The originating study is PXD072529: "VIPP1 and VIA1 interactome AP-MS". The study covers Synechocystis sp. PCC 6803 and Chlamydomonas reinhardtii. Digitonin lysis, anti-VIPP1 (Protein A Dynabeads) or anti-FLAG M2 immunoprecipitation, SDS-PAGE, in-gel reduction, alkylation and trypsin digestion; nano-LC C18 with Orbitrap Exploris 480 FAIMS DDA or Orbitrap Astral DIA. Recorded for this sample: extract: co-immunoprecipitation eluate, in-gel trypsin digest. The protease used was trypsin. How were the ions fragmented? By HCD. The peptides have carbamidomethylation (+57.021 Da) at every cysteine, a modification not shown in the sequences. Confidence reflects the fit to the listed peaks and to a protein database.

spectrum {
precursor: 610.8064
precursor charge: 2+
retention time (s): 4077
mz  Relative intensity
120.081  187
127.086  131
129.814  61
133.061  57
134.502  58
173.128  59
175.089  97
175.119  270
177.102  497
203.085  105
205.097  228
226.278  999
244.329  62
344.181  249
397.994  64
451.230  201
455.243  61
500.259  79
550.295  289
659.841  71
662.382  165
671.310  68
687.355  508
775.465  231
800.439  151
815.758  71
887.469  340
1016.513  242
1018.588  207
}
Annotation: 175.12 (y1); 451.23 (y3); 550.30 (y4); 687.36 (y5); 344.18 (y5(2+)); 800.44 (y6); 887.47 (y7); 1016.51 (y8); 205.10 (b2); 671.31 (b6); 177.10 (a2); 120.08 (immonium F)
Possible peptides:
1) GFESLHVFER (99%)
Molecular formula: C56H81N15O16 | Calculated monoisotopic mass: 1219.5986 Da | Intensity explained: 56% | Bond coverage: 7 of 9 | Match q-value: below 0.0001 | From protein: Uncharacterized protein (CHLRE_10g421300v5, A0A2K3D970) | Location: 193-202 | Organism: Chlamydomonas reinhardtii | Observed mass: 1219.598 Da | Stretches of unproven order: G1-F2, F8-E9